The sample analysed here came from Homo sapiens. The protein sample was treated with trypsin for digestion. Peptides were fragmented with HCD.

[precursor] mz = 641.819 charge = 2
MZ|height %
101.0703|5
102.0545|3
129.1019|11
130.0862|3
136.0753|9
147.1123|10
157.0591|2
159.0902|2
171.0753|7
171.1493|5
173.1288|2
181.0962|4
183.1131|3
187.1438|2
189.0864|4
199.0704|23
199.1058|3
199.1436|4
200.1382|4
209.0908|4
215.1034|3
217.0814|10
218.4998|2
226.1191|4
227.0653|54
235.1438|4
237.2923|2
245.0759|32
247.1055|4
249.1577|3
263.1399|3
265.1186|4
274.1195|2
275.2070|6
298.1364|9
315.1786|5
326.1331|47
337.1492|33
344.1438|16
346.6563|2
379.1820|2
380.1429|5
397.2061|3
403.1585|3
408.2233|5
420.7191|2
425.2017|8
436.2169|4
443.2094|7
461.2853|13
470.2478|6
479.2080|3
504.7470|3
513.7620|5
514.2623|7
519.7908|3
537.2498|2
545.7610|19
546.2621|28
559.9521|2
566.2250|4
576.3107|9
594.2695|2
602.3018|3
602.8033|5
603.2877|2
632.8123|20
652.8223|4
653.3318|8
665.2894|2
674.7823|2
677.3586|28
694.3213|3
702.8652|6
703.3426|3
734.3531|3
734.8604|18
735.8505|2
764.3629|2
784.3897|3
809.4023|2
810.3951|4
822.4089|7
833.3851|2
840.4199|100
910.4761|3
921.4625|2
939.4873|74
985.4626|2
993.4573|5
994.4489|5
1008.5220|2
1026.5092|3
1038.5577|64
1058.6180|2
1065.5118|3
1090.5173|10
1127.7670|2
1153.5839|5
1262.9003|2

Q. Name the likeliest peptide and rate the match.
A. (ac)-SDVVYTDWKK, almost certain, 99%

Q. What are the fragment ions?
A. 147.1123 (y1) | 275.2070 (y2) | 461.2853 (y3) | 576.3107 (y4) | 677.3586 (y5) | 840.4199 (y6) | 420.7191 (y6++) | 939.4873 (y7) | 470.2478 (y7++) | 1038.5577 (y8) | 1153.5839 (y9) | 245.0759 (b2) | 344.1438 (b3) | 443.2094 (b4) | 129.1019 (y1-H2O) | 130.0862 (y1-NH3) | 822.4089 (y6-H2O) | 227.0653 (b2-H2O) | 326.1331 (b3-H2O) | 425.2017 (b4-H2O) | 102.0545 (a1) | 217.0814 (a2) | 632.8123 (prec-H2O++) | 171.1493 (int. VV-CO) | 199.1436 (int. VV) | 215.1034 (int. DV) | 235.1438 (int. VY-CO) | 247.1055 (int. YT-H2O) | 263.1399 (int. VY) | 265.1186 (int. YT) | 315.1786 (int. WK) | 380.1429 (int. YTD) | 403.1585 (int. TDW) | 479.2080 (int. VYTD) | 566.2250 (int. YTDW) | 136.0753 (immonium Y) | 159.0902 (immonium W)

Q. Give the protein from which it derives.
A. Alpha-1-acid glycoprotein 1 (ORM1, P02763), residues 171 to 180.

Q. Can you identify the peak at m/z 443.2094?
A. You are looking at b4 at m/z 443.2094, which corresponds to the first 4 residues (SDVV), charge 1+.